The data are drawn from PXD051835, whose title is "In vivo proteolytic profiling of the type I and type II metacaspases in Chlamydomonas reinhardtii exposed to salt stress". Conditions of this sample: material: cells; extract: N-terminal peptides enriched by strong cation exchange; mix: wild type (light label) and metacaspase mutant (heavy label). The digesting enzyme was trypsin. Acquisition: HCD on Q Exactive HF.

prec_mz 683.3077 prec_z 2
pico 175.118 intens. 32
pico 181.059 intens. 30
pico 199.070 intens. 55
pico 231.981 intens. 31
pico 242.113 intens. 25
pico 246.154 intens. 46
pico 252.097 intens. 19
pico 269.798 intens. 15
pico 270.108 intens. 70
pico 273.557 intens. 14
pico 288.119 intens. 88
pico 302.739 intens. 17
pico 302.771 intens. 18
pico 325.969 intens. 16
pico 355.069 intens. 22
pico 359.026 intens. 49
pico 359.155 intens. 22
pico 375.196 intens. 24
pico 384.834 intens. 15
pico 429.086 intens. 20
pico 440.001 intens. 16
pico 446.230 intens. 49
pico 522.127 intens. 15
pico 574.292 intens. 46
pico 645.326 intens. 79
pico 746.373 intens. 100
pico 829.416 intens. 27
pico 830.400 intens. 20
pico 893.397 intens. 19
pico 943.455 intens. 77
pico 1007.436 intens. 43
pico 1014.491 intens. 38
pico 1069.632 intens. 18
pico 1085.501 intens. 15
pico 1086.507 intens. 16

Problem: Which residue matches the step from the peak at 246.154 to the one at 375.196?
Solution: Taking the difference yields 129.042, in agreement with glutamate (E), residue mass 129.043.

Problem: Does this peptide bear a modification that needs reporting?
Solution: Yep: acetylation on the N-terminus and oxidation on M6.

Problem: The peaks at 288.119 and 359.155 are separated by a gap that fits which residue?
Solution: The separation is 71.036, consistent with alanine (A) at residue mass 71.037.

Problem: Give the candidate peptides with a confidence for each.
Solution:
- [+42.0106]-SSAANM[+15.9949]TAQAEAR, probability 0.99

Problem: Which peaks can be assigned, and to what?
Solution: y1 = 175.118 | b2-H2O = 199.070 | y2 = 246.154 | b3-H2O = 270.108 | b3 = 288.119 | b4 = 359.155 | y3 = 375.196 | y4 = 446.230 | y5 = 574.292 | y6 = 645.326 | y7 = 746.373 | y8 = 893.397 | y9-CH4SO = 943.455 | y9 = 1007.436 | y10-CH4SO = 1014.491

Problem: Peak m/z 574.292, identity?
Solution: The peak at m/z 574.292 is the ion y5, which here means the last 5 residues (QAEAR), charge 1+.

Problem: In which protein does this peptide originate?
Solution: Selenoprotein O (CHLRE_02g108250v5, A0A2K3E2T3), residues 2 to 14.

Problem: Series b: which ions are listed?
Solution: b3 and b4.

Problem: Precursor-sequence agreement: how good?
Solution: The calculated m/z equals 683.3068; accordingly, the error equals +1.3 ppm.